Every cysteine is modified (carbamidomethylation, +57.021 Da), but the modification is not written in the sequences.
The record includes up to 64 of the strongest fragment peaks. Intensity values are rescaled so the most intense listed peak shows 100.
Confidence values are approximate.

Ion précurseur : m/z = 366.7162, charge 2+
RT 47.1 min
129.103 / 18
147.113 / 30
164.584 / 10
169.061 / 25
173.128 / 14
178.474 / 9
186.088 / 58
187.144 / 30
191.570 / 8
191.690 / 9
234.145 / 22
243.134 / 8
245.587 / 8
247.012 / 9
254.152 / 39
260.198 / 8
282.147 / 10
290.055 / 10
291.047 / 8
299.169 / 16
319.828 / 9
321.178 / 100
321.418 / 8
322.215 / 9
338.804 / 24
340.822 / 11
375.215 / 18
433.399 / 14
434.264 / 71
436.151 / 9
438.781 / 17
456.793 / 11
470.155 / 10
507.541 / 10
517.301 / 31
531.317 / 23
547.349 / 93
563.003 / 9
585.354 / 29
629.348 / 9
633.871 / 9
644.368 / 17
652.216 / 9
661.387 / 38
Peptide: ANLLSSK - 0.99
Mods: none | Monoisotopic mass: 731.4178 Da | Mass error: +0.1 ppm | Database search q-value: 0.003 | Neutral mass: 731.418 Da | Stretches of unproven order: none
Ion assignments:
y1-H2O: 129.10
y1: 147.11
b2-NH3: 169.06
b2: 186.09
y2: 234.15
b3-NH3: 282.15
b3: 299.17
y3: 321.18
y4: 434.26
y5: 547.35
y6-NH3: 644.37
y6: 661.39

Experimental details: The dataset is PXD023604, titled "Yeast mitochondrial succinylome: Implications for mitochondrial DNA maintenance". The sample was prepared from Saccharomyces cerevisiae. Sample details: material: mitochondria (mitoplasts); genotype: wild type; extract: anti-succinyllysine enrichment. Digestion protease: trypsin. Peptides were fragmented with HCD and the spectra were recorded on LTQ Orbitrap Elite.